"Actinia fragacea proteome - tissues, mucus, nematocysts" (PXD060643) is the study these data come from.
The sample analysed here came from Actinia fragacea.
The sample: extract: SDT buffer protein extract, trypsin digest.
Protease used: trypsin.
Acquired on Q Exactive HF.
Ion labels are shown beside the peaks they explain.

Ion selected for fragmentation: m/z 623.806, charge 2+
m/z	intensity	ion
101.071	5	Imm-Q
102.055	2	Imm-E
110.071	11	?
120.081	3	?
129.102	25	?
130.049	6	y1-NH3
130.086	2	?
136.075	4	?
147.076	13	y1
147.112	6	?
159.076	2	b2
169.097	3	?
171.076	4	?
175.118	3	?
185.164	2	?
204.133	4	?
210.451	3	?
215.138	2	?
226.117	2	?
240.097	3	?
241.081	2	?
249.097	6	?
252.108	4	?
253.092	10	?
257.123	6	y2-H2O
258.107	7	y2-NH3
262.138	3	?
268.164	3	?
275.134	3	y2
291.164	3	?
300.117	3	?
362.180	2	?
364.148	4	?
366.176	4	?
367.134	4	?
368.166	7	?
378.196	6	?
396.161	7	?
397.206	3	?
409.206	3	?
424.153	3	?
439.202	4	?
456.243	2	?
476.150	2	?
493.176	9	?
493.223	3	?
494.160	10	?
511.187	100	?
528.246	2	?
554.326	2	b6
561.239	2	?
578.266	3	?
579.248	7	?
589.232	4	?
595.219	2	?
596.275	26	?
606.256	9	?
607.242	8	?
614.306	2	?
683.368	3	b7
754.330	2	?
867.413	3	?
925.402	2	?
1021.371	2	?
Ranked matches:
* ASKPAVEMGTQQ - 80%
* other - 20%
Precursor neutral mass: 1245.597 Da